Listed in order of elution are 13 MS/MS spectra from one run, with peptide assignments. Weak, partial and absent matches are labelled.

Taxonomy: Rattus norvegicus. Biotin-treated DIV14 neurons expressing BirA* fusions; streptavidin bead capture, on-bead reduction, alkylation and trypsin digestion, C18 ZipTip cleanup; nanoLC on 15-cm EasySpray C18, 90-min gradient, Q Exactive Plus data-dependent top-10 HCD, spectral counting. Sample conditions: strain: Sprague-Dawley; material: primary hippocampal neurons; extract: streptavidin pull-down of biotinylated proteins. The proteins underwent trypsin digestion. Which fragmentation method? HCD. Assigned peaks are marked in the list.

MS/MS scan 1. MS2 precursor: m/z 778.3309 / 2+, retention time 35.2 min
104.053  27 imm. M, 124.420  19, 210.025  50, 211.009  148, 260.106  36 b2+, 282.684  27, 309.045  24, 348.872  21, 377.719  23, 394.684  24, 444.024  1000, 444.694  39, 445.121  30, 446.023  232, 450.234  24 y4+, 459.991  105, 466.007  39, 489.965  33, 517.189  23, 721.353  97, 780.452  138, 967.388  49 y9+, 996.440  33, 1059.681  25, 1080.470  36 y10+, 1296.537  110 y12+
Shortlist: {"MQSELSDGEESTSR": "good"}
Modified residues: none | Intensity explained: 12% | Bond coverage: 4 of 13 | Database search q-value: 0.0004 | Protein's organism: Rattus norvegicus

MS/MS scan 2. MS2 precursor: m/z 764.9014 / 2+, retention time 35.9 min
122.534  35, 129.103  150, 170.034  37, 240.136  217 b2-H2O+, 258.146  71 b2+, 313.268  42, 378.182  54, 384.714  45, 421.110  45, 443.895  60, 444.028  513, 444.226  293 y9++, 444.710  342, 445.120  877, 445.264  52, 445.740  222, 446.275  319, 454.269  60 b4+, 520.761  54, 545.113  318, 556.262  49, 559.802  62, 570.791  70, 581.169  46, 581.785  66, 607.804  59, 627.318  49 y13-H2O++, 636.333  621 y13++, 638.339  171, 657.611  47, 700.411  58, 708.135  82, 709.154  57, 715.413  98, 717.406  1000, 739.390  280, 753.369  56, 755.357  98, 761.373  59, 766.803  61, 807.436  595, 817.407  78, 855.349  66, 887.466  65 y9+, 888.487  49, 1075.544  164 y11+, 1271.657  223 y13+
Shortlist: {"KEPVSTGESGPVSVR": "tentative"}

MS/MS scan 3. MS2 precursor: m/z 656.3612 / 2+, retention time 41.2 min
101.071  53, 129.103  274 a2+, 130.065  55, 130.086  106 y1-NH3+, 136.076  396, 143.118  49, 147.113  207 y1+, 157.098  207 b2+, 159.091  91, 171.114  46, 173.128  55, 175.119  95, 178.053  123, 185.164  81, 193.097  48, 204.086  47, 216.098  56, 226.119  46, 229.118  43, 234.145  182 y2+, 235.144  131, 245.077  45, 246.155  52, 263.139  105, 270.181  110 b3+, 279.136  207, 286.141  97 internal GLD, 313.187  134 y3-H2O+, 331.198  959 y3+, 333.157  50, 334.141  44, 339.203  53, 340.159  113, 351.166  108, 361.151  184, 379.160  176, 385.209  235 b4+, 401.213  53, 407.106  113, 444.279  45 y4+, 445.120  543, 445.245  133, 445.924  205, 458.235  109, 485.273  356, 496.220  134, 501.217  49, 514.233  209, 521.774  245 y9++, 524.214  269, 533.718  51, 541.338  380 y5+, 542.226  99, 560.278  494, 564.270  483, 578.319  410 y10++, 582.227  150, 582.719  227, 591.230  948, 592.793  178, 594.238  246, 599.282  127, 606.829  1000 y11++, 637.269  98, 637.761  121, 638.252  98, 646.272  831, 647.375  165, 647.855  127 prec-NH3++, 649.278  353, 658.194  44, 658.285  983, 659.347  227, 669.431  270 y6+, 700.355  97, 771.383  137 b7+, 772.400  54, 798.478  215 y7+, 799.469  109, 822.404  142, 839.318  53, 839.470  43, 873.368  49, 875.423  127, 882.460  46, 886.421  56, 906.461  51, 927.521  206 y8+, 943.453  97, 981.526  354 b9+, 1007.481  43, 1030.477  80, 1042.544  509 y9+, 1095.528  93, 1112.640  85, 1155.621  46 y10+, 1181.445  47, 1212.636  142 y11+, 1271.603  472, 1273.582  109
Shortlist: {"VGLDEEKPLPSK": "firm"}
Modified residues: none | Intensity explained: 35% | Bond coverage: 11 of 11 | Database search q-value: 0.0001 | Protein's organism: Rattus norvegicus

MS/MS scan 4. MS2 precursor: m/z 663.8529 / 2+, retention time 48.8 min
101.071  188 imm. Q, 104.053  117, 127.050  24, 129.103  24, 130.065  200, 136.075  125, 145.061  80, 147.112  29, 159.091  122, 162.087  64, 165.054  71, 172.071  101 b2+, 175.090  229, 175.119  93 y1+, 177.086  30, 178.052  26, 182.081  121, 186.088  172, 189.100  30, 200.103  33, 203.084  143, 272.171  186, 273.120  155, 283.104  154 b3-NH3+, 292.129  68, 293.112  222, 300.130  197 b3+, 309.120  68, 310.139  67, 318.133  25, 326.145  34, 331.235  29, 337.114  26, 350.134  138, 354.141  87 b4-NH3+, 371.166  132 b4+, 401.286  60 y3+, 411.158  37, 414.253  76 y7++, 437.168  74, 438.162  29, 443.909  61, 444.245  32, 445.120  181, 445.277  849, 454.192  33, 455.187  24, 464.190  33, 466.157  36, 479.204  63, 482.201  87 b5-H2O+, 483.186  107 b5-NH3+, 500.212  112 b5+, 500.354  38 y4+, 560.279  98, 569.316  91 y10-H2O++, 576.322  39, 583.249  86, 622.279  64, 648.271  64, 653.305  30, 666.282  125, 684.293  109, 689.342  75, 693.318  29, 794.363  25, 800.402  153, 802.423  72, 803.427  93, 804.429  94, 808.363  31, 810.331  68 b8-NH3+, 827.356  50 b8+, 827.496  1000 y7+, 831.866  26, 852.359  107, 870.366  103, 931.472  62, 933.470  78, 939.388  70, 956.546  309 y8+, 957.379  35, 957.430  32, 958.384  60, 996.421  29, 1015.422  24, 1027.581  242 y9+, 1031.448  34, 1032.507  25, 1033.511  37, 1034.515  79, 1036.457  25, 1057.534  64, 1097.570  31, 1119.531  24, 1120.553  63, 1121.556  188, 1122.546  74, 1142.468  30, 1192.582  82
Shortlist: {"GNQAEPTEVIIR": "firm"}
Modified residues: none | Intensity explained: 32% | Bond coverage: 7 of 11 | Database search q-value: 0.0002 | Protein's organism: Rattus norvegicus

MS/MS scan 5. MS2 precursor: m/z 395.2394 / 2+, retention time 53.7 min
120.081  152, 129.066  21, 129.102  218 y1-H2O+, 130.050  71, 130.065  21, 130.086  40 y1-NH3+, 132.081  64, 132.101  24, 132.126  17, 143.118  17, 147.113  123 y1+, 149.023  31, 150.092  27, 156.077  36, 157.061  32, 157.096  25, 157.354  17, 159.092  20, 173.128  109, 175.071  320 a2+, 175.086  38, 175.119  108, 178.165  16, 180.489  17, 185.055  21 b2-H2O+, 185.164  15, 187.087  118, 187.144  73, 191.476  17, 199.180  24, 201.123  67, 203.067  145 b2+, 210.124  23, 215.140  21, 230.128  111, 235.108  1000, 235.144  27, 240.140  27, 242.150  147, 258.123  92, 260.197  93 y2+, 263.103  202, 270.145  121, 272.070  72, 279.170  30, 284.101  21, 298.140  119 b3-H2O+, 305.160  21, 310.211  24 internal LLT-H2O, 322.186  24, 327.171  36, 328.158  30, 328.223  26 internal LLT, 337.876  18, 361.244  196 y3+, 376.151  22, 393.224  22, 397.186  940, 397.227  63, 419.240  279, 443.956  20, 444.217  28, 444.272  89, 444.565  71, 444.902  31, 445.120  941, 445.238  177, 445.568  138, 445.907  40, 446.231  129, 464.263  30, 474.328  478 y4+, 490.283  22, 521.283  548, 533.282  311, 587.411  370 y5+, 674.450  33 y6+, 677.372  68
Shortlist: {"DSLLTLK": "firm"}
Modified residues: none | Intensity explained: 24% | Bond coverage: 6 of 6 | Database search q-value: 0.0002 | Protein's organism: Rattus norvegicus

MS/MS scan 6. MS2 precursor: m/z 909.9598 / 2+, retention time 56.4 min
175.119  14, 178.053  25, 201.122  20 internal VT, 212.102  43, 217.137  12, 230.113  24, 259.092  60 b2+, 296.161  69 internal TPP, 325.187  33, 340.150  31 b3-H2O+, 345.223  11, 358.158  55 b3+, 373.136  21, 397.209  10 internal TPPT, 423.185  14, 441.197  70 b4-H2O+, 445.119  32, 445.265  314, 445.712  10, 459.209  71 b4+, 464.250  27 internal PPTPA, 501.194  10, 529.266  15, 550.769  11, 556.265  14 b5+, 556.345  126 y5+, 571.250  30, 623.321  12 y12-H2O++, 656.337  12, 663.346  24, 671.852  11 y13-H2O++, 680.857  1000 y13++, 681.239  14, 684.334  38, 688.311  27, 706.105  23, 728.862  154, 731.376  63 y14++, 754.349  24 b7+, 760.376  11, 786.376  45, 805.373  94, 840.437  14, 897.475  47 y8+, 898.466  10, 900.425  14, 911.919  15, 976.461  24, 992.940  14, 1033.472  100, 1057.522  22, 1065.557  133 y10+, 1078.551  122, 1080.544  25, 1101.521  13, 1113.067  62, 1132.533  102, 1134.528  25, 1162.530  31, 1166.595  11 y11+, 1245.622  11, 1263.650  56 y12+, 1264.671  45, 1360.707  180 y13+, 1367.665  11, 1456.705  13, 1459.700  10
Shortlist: {"EEVTPPTPAPEDPAQLK": "firm"}
Modified residues: none | Intensity explained: 54% | Bond coverage: 8 of 16 | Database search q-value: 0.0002 | Protein's organism: Rattus norvegicus

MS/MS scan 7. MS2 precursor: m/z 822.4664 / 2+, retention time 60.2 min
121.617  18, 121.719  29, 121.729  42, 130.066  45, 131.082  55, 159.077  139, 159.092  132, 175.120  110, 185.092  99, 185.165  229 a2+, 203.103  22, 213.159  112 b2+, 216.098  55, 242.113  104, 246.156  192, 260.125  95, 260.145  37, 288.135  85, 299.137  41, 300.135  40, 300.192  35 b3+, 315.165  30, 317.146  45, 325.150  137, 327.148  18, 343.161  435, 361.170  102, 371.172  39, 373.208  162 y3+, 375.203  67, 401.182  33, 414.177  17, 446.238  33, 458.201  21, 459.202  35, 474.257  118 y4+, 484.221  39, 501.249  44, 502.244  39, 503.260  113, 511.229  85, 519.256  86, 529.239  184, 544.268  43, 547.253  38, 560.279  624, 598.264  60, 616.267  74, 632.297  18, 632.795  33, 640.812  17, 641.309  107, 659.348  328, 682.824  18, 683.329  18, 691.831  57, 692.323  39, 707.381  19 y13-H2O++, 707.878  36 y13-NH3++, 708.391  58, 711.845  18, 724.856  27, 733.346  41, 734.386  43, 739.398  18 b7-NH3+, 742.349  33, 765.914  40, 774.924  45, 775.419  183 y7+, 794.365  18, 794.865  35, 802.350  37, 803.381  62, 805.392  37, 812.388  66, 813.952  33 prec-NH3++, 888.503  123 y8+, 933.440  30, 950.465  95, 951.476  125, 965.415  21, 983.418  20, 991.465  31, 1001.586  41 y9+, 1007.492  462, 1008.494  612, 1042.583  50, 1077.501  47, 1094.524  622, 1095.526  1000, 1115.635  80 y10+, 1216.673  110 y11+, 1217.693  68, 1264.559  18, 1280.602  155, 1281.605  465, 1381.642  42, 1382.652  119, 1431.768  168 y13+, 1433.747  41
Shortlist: {"VISQTNLITTVTPEK": "good"}
Modified residues: none | Intensity explained: 14% | Bond coverage: 9 of 14 | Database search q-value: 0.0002

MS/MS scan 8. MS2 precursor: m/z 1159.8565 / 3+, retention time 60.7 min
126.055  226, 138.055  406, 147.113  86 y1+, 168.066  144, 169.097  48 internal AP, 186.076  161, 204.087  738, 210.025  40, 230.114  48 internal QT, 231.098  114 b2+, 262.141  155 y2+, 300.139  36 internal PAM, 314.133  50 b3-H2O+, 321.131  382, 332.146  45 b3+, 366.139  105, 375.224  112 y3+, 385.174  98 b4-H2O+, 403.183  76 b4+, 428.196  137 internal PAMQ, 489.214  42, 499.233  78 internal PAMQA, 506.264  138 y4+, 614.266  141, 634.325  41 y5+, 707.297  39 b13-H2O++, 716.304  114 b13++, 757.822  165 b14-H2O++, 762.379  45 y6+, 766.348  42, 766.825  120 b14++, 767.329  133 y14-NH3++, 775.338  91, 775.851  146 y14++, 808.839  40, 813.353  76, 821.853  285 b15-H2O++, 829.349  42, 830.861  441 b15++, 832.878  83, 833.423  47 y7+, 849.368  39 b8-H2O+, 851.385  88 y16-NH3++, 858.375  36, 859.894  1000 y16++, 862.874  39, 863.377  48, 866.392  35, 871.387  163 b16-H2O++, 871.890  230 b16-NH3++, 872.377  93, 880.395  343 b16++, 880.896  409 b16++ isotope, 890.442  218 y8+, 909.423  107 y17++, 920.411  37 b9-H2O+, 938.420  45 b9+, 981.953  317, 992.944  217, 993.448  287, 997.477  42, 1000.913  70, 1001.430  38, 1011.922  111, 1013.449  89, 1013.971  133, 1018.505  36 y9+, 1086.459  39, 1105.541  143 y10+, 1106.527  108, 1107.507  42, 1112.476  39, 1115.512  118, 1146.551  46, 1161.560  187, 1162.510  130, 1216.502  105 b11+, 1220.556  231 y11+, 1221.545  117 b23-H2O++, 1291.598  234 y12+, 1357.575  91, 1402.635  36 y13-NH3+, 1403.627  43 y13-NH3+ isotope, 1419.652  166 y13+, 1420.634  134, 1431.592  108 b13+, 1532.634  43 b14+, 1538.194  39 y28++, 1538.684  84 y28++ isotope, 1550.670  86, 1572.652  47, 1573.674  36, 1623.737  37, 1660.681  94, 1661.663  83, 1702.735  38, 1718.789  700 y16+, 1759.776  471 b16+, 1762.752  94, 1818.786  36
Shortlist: {"TETAPETHAYDSQTQVPAMQADSQGAQQMLDK": "firm"}
Modified residues: none | Intensity explained: 58% | Bond coverage: 23 of 31 | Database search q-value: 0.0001 | Protein's organism: Rattus norvegicus

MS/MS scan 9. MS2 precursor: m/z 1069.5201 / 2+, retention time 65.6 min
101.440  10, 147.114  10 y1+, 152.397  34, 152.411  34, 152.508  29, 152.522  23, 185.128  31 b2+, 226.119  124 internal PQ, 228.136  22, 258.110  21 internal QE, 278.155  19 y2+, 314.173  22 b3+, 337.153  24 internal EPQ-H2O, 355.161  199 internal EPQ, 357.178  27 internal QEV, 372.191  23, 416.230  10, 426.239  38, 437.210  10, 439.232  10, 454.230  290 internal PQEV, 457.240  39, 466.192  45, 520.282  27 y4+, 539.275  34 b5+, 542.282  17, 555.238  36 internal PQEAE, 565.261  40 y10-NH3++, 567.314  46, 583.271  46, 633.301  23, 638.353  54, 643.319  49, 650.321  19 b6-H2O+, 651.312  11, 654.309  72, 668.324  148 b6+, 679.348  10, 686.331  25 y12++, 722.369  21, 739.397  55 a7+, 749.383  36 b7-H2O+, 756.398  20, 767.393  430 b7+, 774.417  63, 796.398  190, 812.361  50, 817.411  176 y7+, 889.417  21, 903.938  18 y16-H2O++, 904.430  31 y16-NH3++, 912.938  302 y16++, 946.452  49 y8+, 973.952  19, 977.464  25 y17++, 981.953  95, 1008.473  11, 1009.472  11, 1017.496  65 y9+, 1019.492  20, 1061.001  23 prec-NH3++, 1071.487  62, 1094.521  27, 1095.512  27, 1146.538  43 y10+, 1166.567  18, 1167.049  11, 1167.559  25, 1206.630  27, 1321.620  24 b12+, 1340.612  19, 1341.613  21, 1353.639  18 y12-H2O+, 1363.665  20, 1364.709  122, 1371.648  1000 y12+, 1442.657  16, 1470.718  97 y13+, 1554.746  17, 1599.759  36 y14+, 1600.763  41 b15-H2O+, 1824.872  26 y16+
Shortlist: {"LAEPQEVPQEAEPAEELMK": "firm"}
Modified residues: none | Intensity explained: 69% | Bond coverage: 12 of 18 | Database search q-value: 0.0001 | Protein's organism: Rattus norvegicus

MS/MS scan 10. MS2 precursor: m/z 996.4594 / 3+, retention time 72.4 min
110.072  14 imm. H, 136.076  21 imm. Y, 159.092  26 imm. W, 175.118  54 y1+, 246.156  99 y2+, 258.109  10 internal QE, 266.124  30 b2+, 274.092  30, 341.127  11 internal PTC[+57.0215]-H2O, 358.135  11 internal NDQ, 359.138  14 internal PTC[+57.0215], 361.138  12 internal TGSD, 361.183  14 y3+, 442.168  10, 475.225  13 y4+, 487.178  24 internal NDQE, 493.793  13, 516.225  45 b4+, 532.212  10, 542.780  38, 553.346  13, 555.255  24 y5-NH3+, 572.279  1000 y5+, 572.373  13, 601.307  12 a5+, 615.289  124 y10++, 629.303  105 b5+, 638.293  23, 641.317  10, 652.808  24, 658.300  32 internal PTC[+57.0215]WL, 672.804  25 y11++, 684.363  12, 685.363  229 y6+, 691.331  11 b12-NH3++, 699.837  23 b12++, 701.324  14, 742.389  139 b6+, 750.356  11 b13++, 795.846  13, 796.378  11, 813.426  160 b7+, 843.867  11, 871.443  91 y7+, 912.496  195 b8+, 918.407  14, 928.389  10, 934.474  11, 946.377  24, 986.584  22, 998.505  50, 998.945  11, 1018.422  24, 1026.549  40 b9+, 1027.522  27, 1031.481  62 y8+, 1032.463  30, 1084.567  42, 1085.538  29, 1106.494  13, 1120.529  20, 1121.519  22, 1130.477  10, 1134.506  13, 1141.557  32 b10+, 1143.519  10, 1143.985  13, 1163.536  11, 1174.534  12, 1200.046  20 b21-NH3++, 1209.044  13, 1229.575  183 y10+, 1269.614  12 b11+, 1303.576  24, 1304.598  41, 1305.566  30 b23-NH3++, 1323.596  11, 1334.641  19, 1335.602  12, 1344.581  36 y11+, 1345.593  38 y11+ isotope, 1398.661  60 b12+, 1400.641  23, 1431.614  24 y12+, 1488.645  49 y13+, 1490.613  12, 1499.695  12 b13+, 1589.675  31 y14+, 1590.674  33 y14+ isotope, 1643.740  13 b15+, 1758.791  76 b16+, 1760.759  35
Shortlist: {"HQSYILAVNDQETGSDPTC[+57.0215]WLPNDAR": "firm"}
Modified residues: carbamidomethylation on C19 | Intensity explained: 80% | Bond coverage: 22 of 25 | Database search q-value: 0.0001 | Protein's organism: Rattus norvegicus

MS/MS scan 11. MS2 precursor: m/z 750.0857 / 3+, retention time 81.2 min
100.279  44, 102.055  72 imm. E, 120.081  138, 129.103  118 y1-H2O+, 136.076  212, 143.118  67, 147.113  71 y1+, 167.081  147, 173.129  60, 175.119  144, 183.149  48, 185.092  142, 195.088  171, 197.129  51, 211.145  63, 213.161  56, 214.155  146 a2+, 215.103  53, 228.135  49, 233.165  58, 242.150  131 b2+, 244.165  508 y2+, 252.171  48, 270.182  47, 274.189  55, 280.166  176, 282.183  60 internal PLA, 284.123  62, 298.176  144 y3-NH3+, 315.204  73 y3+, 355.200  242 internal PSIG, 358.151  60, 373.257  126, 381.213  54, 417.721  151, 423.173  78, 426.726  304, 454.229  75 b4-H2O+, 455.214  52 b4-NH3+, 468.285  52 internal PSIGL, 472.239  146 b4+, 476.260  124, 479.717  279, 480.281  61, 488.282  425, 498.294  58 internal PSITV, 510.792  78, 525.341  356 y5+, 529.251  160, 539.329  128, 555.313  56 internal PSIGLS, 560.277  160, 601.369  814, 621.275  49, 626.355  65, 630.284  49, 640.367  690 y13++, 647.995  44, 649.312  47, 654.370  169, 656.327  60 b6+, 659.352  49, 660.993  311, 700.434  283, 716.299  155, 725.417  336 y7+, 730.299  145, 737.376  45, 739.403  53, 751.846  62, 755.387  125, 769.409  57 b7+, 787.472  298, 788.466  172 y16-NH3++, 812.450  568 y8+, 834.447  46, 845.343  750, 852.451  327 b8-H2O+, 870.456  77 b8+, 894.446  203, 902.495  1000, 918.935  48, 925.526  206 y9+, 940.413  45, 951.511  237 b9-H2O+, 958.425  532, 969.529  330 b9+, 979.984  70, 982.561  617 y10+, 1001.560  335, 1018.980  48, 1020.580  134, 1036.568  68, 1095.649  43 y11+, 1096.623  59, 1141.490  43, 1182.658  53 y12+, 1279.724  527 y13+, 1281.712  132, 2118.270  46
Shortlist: {"QITEPSITVPSIGLSAEPLAPK": "firm"}
Modified residues: none | Intensity explained: 39% | Bond coverage: 16 of 21 | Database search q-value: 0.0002 | Protein's organism: Rattus norvegicus

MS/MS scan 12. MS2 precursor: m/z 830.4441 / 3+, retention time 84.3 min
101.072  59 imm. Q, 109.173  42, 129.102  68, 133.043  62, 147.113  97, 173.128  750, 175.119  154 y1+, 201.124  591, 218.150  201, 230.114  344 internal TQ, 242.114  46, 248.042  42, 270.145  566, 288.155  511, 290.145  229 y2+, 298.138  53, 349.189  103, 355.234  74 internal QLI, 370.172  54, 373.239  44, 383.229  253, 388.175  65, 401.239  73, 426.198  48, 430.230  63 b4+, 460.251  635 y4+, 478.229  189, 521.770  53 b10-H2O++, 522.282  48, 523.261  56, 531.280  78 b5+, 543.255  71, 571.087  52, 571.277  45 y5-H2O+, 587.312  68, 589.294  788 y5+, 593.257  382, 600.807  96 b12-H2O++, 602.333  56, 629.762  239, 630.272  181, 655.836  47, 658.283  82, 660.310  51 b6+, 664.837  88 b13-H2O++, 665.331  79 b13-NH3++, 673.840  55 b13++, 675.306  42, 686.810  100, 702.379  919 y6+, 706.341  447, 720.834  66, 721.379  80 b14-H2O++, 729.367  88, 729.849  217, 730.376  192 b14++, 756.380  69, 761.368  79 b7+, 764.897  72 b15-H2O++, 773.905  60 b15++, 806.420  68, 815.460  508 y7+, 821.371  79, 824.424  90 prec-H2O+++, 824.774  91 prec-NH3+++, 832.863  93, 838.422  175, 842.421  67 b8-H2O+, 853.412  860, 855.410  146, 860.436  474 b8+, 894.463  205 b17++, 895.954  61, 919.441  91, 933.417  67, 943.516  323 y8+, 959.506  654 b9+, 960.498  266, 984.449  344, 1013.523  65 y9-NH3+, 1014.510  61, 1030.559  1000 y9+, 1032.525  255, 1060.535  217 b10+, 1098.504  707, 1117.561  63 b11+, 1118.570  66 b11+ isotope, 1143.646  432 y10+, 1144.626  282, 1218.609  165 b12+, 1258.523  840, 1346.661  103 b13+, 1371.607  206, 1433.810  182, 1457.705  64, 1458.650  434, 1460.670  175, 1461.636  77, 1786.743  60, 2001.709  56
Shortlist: {"KSDVTETVVTGTQLSQLIEGLDR": "firm"}
Modified residues: none | Intensity explained: 43% | Bond coverage: 18 of 22 | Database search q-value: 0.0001 | Protein's organism: Rattus norvegicus
Another precursor seems to contribute: SLSLC[+57.0215]NMFLDEMAK [z=2] - y1+ 147.113, b2+ 201.124, y2+ 218.150, b3+ 288.155, y3+ 349.189, b4+ 401.239, y4+ 478.229, y5+ 593.257, y6+ 706.341, y7+ 853.412, y8+ 984.449, y10+ 1258.523, y11+ 1371.607, y12+ 1458.650

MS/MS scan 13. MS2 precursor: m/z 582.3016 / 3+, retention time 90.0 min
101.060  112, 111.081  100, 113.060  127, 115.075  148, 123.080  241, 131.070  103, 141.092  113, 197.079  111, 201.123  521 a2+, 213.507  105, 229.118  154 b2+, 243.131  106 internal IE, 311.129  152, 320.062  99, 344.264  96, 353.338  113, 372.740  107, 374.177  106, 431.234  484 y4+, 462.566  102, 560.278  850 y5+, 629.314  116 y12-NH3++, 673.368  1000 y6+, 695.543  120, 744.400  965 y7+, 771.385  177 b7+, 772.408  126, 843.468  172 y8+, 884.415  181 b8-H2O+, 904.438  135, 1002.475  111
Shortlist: {"DLIEQATMVALEQAGR": "good"}
Modified residues: none | Intensity explained: 66% | Bond coverage: 7 of 15 | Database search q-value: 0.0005